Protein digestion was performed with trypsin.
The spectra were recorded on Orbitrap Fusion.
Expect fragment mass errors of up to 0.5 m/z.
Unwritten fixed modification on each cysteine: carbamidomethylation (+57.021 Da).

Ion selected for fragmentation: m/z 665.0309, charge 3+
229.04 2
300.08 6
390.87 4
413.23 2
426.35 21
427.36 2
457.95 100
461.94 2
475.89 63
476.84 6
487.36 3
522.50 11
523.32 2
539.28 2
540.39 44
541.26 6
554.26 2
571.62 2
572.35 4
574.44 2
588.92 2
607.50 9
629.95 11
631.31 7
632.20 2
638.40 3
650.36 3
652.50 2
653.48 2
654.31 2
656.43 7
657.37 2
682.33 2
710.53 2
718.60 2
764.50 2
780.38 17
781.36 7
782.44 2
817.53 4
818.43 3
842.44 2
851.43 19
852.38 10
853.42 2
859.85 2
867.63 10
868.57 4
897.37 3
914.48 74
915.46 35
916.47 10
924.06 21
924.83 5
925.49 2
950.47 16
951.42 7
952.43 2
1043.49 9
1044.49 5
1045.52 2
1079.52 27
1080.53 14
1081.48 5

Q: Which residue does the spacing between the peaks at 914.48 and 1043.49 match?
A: The gap equals 129.01 and corresponds to glutamate (E), which has a residue mass of 129.04.

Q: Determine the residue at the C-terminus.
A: K, that is, lysine.

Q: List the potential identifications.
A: {"NPDVQIIAVEPWGSQVLK": "almost certain, 99%"}

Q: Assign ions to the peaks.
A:
mz,ion
487.36,y(4)
574.44,y(5)
631.31,y(6)
817.53,y(7)
914.48,y(8)
457.95,y(8)++
1043.49,y(9)
522.50,y(9)++
607.50,y(11)++
554.26,b(5)
780.38,b(7)
851.43,b(8)
950.47,b(9)
475.89,b(9)++
1079.52,b(10)
540.39,b(10)++
588.92,b(11)++
867.63,b(16)++
924.06,b(17)++
650.36,b(6)-NH3
426.35,b(8)++ or b(4)
632.20,y(6) isotope
781.36,b(7) isotope
818.43,y(7) isotope
852.38,b(8) isotope
915.46,y(8) isotope
951.42,b(9) isotope
1044.49,y(9) isotope
1080.53,b(10) isotope